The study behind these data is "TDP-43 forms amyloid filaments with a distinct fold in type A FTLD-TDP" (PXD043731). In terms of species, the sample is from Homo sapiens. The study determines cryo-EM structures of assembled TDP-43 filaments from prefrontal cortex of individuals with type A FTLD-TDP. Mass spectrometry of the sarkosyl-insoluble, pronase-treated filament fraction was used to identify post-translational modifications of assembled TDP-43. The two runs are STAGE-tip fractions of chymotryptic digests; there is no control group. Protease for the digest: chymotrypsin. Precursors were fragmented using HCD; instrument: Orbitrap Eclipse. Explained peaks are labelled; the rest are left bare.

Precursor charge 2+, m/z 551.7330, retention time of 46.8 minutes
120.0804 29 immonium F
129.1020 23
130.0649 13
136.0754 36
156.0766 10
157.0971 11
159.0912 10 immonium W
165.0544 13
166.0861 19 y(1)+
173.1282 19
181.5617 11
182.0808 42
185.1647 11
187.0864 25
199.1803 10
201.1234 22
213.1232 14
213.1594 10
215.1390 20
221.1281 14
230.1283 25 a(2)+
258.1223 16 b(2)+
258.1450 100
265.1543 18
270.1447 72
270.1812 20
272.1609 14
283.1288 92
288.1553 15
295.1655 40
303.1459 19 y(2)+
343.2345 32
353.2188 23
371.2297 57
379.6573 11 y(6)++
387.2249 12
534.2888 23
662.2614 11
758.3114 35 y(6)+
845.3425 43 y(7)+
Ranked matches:
* AWSPDNEHF (high, 99%)
Molecular formula: C50H63N13O16 | Error: -0.1 ppm | Cleavages seen: 4 of 8 | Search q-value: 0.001 | Precursor neutral mass: 1101.451 Da